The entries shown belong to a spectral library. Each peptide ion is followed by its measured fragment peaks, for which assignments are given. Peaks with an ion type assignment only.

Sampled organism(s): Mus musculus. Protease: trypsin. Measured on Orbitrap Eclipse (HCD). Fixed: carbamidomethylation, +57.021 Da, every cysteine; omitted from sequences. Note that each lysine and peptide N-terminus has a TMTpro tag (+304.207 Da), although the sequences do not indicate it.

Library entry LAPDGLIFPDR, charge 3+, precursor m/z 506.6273
120.081	14	Imm-F
158.093	2	y1-17
175.119	33	y1
185.092	3	internal PD-28
194.103	3	y3^2
213.087	15	internal PD
217.134	2	internal FP-28
233.165	8	internal IF-28
245.129	1	internal FP
261.160	2	internal IF
267.637	2	y4^2
270.109	12	internal PDG
273.120	5	y2-17
286.141	1	internal DGL
290.147	3	y2
305.215	6	cleaved tag
360.156	1	internal FPD
370.173	20	y3-17
383.193	1	internal PDGL
387.199	52	y3
390.304	9	a1
418.299	46	b1
461.341	4	a2
489.336	100	b2
516.257	2	y4-18
517.241	8	y4-17
534.268	85	y4
630.326	1	y5-17
647.352	65	y5
701.416	18	b4
730.443	2	a5
758.438	82	b5
760.436	5	y6
817.458	14	y7
843.527	16	a6
853.511	7	b6-18
871.522	37	b6
932.484	11	y8
984.606	2	b7
1029.538	1	y9
Assignment confidence: 0.99

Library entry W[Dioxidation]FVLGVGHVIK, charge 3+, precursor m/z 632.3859
110.071	48	Imm-H
167.093	19	internal GH-28
195.087	13	internal GH
209.140	8	internal HV-28
237.134	7	internal HV
294.156	15	internal VGH
305.214	6	cleaved tag
400.769	6	y4^2
451.320	48	y1
523.284	15	b1
564.404	100	y2
616.841	17	b8^2
642.360	7	a2
663.473	46	y3
670.352	30	b2
741.425	8	a3
769.421	44	b3
800.534	5	y4
854.508	6	a4
857.551	10	y5
882.504	21	b4
939.527	46	b5
1010.602	7	a6
1013.637	6	y7
1014.646	6	y7 13C
1038.593	21	b6
1095.616	43	b7
1096.619	43	b7 13C
Assignment confidence: 0.90

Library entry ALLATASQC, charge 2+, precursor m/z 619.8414
145.097	4	internal AT-28
155.082	8	internal AT-18
159.077	3	internal AS
173.092	5	internal AT
179.049	41	y1
198.087	2	internal SQ-18
216.098	15	internal SQ
289.097	30	y2-18
290.081	33	y2-17
305.215	26	cleaved tag
307.108	6	y2
348.257	6	a1
376.252	45	b1
377.113	6	y3-17
394.139	4	y3
461.341	7	a2
489.336	89	b2
574.425	11	a3
602.420	100	b3
645.463	4	a4
673.457	82	b4
746.510	4	a5
756.494	39	b5-18
774.505	29	b5
817.547	2	a6
827.531	10	b6-18
845.542	10	b6
904.578	2	a7
914.563	8	b7-18
932.575	5	b7
Assignment confidence: 0.99